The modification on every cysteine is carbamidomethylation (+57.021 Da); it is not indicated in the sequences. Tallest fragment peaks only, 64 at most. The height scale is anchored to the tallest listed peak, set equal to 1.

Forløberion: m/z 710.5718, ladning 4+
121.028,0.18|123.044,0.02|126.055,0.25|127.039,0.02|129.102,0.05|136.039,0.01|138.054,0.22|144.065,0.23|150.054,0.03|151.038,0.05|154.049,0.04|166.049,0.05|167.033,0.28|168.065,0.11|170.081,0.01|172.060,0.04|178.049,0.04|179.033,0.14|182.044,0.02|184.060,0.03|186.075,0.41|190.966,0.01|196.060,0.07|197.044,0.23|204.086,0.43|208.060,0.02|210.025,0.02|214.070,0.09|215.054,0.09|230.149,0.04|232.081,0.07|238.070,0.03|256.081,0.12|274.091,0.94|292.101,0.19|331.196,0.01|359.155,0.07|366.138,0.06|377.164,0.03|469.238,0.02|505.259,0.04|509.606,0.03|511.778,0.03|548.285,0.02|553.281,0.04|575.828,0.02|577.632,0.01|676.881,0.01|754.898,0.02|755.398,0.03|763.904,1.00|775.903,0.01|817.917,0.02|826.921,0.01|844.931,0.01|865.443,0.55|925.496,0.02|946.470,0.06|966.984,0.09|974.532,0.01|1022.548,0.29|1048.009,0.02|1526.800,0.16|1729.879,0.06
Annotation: nothing assigned
Call: unassigned
Neutral mass: 2838.258 Da

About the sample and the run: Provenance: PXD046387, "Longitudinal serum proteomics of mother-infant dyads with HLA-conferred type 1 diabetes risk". The biological material was derived from Homo sapiens. The sample: material: cord blood serum; clinical group: HLA-conferred type 1 diabetes risk; time: birth. Cleaved with trypsin. These are HCD spectra acquired on Q Exactive HF.